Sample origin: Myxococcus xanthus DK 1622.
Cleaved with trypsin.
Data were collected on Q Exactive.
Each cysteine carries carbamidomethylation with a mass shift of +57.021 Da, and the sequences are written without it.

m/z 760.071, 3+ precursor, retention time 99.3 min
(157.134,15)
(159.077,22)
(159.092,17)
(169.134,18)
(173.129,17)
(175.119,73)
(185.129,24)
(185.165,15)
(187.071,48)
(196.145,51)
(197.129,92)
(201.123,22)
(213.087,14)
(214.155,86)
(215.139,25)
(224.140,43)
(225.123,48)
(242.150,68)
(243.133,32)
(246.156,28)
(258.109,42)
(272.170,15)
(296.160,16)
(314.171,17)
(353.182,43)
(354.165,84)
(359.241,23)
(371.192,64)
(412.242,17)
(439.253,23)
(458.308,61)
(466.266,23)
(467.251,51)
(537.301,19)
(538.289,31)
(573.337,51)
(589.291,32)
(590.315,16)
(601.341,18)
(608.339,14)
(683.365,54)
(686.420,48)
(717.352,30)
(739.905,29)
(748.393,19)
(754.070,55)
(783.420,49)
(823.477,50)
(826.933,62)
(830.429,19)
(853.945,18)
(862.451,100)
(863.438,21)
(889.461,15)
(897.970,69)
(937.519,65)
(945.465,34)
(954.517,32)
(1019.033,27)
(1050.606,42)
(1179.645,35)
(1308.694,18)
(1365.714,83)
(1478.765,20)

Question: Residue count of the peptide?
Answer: Its length is 21 residues.

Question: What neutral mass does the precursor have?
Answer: The value is 2277.191 Da, the product of (m/z − 1.00728) and 3.

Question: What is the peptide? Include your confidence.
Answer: QLELAASSLGEELNHLDVLAR
Match confidence: confident

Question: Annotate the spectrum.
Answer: y16++ (862.451) | a2 (214.155) | b3-NH3 (354.165) | y12 (1365.714) | y1 (175.119) | y17++ (897.970) | b2 (242.150) | y8 (937.519) | b3 (371.192) | y15++ (826.933) | y4 (458.308) | parent-H2O+++ (754.070) | y12++ (683.365) | b4-NH3 (467.251) | y5 (573.337) | y7 (823.477) | y14++ (783.420) | b2-NH3 (225.123) | GE internal (187.071) | y6 (686.420) | b3-H2O (353.182) | b2-H2O (224.140) | y9 (1050.606) | y10 (1179.645) | LE internal (243.133) | y18++ (954.517) | b5-NH3 (538.289) | y13++ (739.905) | y2 (246.156) | y19++ (1019.033) | LE-CO internal (215.139) | LA internal (185.129) | b4-H2O (466.266) | y3 (359.241) | SL internal (201.123) | AS internal (159.077) | b5-H2O (537.301) | y11 (1308.694) | y16-NH3++ (853.945) | y7++ (412.242) | SL-CO internal (173.129) | ELA internal (314.171) | ELA-H2O internal (296.160) | LA-CO internal (157.134) | y17-NH3++ (889.461) | b6-H2O (608.339)

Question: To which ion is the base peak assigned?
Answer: The ion y16++ gives the peak at m/z 862.451; it corresponds to the last 16 residues (ASSLGEELNHLDVLAR), charge 2+.

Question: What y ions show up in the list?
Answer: y1, y2, y3, y4, y5, y6, y7, y8, y9, y10, y11, y12, y13, y14, y15, y16, y17, y18 and y19.

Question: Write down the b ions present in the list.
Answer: b2 and b3.